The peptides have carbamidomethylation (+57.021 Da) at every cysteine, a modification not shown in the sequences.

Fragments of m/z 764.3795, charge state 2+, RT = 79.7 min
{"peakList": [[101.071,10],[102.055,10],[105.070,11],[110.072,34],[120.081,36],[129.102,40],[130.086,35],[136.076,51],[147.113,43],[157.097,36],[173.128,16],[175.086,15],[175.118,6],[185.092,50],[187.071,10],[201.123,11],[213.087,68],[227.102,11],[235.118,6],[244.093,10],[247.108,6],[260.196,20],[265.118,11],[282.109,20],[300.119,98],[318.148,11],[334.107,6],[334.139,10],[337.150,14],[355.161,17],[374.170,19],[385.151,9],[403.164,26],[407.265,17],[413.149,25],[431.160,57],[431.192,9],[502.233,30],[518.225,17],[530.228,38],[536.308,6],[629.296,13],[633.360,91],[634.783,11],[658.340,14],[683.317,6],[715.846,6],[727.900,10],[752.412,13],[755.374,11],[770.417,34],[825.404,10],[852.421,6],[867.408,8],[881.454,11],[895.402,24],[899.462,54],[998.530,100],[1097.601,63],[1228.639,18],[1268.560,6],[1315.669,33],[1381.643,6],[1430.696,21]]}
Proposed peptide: PN(deam)SMVVEHPEFLK
Certainty: 0.99
Elemental formula: C69H106N16O21S; Matched intensity: 80%; From protein: Gelsolin (GSN, P06396); Species: Homo sapiens
Fragment ions: 147.11: y1, 260.20: y2, 407.27: y3, 536.31: y4, 633.36: y5, 770.42: y6, 899.46: y7, 998.53: y8, 1097.60: y9, 1228.64: y10, 1315.67: y11, 658.34: y11^2, 1430.70: y12, 715.85: y12^2, 213.09: b2, 300.12: b3, 431.16: b4, 530.23: b5, 629.30: b6, 895.40: b8, 1268.56: b11, 634.78: b11^2, 1381.64: b12, 129.10: y1-H2O, 130.09: y1-NH3, 752.41: y6-H2O, 881.45: y7-H2O, 282.11: b3-H2O, 413.15: b4-H2O, 185.09: a2, 403.16: a4, 502.23: a5, 867.41: a8, 755.37: p-H2O^2, 227.10: internal PE, 235.12: internal HP, 318.15: internal SMV, 334.11: internal N(deam)SM, 374.17: internal PEF, 102.06: immonium E, 110.07: immonium H, 120.08: immonium F

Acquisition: The biological material was derived from Homo sapiens. Proteins were cut into peptides with trypsin. The spectra were recorded with HCD fragmentation.